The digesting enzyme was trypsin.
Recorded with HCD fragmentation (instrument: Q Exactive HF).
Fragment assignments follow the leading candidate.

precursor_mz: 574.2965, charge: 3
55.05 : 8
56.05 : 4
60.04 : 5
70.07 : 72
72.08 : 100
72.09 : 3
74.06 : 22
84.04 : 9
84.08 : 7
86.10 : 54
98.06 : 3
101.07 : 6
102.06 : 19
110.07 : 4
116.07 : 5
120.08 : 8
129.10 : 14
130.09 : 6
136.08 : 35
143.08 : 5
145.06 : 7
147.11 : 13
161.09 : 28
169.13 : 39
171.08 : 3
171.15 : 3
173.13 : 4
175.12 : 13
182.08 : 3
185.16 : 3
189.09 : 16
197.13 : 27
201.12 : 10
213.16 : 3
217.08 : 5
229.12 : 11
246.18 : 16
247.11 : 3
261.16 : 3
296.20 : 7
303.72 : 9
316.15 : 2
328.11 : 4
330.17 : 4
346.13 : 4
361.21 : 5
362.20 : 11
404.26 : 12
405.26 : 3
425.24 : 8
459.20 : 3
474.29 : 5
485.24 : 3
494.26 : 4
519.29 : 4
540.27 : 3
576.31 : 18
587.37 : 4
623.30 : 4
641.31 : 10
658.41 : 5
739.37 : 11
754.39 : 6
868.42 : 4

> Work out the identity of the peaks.
72.08  imm V
70.07  imm P
86.10  imm L/I
169.13  a2+
136.08  imm Y
197.13  b2+
74.06  imm T
102.06  imm E
576.31  y5+
189.09  ES-CO internal
175.12  y1+
404.26  y3+
229.12  VE internal
739.37  y6+
201.12  VE-CO internal
641.31  b6+
84.04  imm E-H2O
425.24  b4+
84.08  imm K-NH3
296.20  b3+
754.39  b7+
217.08  ES internal
60.04  imm S
330.17  SEL internal
623.30  b6-H2O+
328.11  ESE-H2O internal
346.13  ESE internal
868.42  y7+
519.29  y4+
494.26  b5-H2O+
185.16  LV-CO internal
459.20  ESEL internal
213.16  LV internal
316.15  VES internal

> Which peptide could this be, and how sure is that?
#1 PVVESELVEYGDTKR (confidence 99%)

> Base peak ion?
m/z 72.08 is imm V: the immonium ion of valine.